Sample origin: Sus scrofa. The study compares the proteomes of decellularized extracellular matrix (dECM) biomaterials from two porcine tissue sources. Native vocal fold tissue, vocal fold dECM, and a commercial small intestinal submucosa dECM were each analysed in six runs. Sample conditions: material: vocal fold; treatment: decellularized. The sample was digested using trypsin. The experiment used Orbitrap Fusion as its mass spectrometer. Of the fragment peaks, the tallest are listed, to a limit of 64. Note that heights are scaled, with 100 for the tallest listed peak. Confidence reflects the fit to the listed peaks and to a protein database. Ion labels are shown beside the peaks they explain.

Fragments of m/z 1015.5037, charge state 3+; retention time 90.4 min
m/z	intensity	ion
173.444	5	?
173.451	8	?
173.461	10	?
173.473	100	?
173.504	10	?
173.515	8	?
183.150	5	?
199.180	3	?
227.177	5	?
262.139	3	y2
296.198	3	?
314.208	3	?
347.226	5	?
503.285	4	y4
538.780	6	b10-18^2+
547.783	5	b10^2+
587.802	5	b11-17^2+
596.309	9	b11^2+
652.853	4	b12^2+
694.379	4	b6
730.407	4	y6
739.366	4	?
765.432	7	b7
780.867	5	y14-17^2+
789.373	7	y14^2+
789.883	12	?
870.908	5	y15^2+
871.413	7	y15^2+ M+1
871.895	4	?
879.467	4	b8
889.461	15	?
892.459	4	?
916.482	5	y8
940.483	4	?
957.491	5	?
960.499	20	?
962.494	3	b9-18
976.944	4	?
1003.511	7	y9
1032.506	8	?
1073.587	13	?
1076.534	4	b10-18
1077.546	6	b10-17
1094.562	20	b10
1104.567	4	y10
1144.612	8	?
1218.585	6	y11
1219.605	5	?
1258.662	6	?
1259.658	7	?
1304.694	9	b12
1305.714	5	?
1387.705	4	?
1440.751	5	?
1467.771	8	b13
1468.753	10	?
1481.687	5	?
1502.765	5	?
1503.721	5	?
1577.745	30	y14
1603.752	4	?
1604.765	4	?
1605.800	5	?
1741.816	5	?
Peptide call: THTLQLANTNPLYPDFNTSADNIQIDK (0.99)
Modified residues: none
Molecular formula: C133H206N36O46
Precursor mass error: +0.2 ppm
Share of listed intensity explained: 35%
Precursor neutral mass: 3043.489 Da
Residues the ladder does not order: T1-L6, T9-N10, P14-F16, A20-D21, N22-I23, Q24-I25, D26-K27
Apparently also in the isolation window: LISLTDENALAGNEELTVK, charge 2, m/z 1015.54; its peaks: 227.177 b2 | 314.208 b3 | 347.226 y3 | 889.461 y8 | 957.491 b9 | 960.499 y9 | 1073.587 y10 | 1258.662 y12 | 1387.705 y13